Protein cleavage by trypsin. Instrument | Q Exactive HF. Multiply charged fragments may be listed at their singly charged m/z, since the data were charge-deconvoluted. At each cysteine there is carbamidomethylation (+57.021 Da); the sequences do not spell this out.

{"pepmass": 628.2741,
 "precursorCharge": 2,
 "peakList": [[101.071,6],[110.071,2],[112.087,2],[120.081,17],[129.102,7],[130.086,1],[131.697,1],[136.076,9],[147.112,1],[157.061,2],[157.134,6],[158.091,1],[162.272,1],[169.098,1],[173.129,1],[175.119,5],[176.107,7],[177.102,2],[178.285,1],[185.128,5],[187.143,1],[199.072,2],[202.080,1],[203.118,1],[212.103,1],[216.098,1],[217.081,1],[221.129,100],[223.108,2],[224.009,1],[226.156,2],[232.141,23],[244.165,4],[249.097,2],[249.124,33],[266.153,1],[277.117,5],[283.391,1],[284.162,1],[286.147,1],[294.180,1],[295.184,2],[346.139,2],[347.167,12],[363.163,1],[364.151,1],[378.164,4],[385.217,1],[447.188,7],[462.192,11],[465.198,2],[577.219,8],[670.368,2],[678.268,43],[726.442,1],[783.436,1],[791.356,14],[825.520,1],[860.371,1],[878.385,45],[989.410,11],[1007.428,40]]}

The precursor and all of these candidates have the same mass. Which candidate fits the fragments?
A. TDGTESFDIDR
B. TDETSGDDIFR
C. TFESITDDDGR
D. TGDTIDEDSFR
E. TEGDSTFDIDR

TFESITDDDGR, choice C.

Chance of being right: 99%
Identified fragments:
221.129: a2
878.385: y8
678.268: y6
1007.428: y9
249.124: b2
232.141: y2
120.081: imm. F
791.356: y7
347.167: y3
989.410: y9-H2O
462.192: y4
577.219: y5
447.188: b4-H2O
277.117: internal-FE
175.119: y1
378.164: b3
199.072: internal-ES-H2O
465.198: b4
346.139: internal-FES-H2O
112.087: imm. R-NH3
860.371: y8-H2O
217.081: internal-ES
158.091: y1-NH3
364.151: internal-FES